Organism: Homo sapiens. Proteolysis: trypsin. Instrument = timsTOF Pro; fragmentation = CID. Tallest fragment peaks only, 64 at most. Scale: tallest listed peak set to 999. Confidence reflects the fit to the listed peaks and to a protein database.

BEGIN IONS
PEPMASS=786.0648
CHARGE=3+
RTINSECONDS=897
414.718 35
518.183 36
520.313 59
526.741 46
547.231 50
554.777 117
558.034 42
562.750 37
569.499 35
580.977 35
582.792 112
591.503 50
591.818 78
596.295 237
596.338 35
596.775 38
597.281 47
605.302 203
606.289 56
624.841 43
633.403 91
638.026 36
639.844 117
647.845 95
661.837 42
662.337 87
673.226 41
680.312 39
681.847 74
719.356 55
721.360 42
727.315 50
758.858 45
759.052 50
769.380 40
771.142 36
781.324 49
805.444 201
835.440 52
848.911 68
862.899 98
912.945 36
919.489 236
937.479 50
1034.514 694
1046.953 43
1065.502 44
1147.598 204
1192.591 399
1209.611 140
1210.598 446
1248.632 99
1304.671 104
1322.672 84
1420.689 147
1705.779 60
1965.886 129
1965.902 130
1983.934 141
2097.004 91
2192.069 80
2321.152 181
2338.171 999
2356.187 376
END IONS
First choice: unassigned